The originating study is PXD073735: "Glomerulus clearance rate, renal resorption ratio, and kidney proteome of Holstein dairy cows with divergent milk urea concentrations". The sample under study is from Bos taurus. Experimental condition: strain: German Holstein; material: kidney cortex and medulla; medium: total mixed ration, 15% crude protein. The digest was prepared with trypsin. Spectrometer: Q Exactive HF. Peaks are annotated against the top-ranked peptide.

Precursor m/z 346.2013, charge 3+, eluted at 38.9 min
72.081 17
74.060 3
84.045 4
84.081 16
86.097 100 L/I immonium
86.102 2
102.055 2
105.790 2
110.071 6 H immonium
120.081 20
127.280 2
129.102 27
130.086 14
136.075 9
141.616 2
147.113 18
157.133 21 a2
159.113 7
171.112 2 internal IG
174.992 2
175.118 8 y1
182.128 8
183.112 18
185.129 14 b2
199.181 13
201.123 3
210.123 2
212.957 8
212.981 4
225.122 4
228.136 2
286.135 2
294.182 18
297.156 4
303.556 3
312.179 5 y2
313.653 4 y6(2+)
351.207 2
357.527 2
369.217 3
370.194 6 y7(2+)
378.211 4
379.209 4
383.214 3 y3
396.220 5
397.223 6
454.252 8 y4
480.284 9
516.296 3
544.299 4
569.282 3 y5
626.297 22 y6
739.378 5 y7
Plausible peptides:
1) LALIGDAAHR (confidence 0.99)
Elemental formula: C45H77N15O13
Precursor error: -0.4 ppm
Explained intensity: 43%
Bond coverage: 8 of 9
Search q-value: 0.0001
Protein's organism: Bos taurus
Precursor neutral mass: 1035.582 Da